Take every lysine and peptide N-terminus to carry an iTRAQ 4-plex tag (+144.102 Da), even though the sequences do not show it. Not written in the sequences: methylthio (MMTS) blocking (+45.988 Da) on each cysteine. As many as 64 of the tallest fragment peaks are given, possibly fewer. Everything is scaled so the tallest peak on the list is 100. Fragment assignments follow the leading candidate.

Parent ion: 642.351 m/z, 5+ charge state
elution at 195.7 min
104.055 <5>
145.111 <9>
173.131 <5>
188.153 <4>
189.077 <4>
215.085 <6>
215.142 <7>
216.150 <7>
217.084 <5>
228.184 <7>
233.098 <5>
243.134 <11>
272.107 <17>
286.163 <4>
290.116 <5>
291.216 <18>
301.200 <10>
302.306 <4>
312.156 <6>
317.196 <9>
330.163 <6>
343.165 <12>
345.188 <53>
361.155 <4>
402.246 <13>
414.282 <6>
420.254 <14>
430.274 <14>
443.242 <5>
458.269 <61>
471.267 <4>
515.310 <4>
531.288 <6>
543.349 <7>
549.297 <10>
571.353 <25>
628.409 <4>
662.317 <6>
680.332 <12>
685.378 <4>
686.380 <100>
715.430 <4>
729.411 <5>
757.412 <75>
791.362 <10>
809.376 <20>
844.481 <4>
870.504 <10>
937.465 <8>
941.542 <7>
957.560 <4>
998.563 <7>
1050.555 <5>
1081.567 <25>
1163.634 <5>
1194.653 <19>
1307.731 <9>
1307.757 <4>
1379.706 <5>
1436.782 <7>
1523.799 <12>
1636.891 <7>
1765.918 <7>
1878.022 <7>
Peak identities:
ion	m/z
y1+	291.216
y2+	420.254
y3+	549.297
y4+	680.332
y5+	809.376
y6+	1081.567
y7+	1194.653
y8+	1307.757
y9+	1436.782
y10+	1523.799
y11+	1636.891
y12+	1765.918
b1+	216.150
b2+	345.188
b3+	458.269
b4+	571.353
b5+	686.380
b6+	757.412
b7+	870.504
b8+	941.542
b9+	998.563
y2-H2O+	402.246
y3-H2O+	531.288
y4-H2O+	662.317
y5-H2O+	791.362
a1+	188.153
a2+	317.196
a3+	430.274
int. EI	243.134
int. GMT	290.116
int. ELS-H2O	312.156
int. ELS	330.163
int. ELIK	628.409
immonium M	104.055
Proposed sequence: AEILDAIAGMTVLELSELIKEMEEK (prob. 0.99)
Mods: only the fixed ones; Intensity explained: 77%; Bond coverage: 21 of 24; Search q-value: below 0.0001; Precursor neutral mass: 3206.719 Da

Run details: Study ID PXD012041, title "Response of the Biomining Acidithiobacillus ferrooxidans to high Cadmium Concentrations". Material from Acidithiobacillus ferrooxidans ATCC 53993 was analysed. Conditions of this sample: strain: ATCC 53993; material: cells; itraq mix: control (114), adapted to 100 mM CdSO4 (115), 60 min shock in 75 mM CdSO4 (116). For digestion, trypsin was used. The instrument in this experiment was TripleTOF 5600.